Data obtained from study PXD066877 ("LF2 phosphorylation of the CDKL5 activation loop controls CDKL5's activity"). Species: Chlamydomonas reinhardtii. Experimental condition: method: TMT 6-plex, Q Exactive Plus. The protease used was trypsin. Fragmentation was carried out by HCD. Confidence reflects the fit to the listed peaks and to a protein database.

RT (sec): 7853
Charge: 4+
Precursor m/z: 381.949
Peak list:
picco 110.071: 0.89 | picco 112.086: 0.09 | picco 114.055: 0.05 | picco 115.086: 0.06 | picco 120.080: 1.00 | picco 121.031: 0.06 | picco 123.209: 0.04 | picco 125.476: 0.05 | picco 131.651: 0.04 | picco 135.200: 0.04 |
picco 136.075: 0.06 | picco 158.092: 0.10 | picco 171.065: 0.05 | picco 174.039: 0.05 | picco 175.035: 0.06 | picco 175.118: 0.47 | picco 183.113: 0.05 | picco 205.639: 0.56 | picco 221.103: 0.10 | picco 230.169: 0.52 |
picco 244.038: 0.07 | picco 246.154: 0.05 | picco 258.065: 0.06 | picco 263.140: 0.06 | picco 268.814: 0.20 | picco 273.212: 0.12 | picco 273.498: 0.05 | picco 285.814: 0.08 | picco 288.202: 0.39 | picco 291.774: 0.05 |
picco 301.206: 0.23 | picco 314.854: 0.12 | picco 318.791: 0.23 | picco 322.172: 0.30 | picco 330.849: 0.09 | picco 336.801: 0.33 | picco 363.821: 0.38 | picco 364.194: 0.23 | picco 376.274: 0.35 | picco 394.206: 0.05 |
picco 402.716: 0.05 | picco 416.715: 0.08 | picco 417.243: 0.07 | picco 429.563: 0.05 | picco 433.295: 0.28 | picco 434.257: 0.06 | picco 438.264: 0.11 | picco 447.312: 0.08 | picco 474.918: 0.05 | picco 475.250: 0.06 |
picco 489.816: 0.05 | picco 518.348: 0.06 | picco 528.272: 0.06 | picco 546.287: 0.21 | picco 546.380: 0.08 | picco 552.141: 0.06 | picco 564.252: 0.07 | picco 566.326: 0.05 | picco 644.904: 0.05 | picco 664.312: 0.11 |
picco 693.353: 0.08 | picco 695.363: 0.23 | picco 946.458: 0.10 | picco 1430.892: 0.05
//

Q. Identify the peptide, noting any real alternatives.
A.
* [TMT6plex]-AHQEHFEQ[Deamidated]IR	confident

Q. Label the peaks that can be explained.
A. 175.118 (y_1), 288.202 (y_2), 417.243 (y_3), 546.287 (y_4), 693.353 (y_5), 301.206 (b_1), 438.264 (b_2), 566.326 (b_3), 695.363 (b_4), 416.715 (b_5^2), 158.092 (y_1-NH3), 528.272 (y_4-H2O), 273.212 (a_1), 110.071 (immonium H), 112.086 (immonium R-NH3), 120.080 (immonium F), 230.169 (tag ion)

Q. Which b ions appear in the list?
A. b1, b2, b3, b4 and b5.